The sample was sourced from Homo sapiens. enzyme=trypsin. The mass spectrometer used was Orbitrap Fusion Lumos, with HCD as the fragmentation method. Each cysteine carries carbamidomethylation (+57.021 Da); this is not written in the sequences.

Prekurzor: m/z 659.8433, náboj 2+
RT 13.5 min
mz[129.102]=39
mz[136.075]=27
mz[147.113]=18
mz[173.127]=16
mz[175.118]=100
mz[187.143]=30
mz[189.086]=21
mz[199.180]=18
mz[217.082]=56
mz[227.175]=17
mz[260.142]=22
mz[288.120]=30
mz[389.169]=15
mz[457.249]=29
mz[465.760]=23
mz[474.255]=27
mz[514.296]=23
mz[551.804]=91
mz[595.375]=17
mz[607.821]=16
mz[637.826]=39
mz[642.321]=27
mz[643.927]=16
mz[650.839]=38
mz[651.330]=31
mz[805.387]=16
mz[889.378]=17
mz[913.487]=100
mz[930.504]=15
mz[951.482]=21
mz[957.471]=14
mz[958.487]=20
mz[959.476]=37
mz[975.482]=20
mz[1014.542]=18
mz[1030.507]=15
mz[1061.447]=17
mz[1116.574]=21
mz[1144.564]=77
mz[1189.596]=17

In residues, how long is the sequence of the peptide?
11 residues.

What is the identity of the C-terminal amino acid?
That is arginine (R).

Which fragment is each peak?
175.118 y1
514.296 y4
930.504 y7
465.760 y7²⁺
551.804 y9²⁺
217.082 b2
288.120 b3
389.169 b4
805.387 b7
1144.564 b10
913.487 y7-NH3
457.249 y7-NH3²⁺
1014.542 y8-NH3
607.821 y10-NH3²⁺
189.086 a2
1116.574 a10
650.839 prec-H2O²⁺
651.330 prec-NH3²⁺
136.075 Imm-Y

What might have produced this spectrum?
SEATPYRPLER
Confidence: 0.95
Not ruled out: none close

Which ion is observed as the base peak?
m/z 913.487 represents y7-NH3, namely the last 7 residues (PYRPLER), charge 1+ after loss of ammonia.

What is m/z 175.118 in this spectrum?
For m/z 175.118, the assignment is y1: the last residue (R), charge 1+.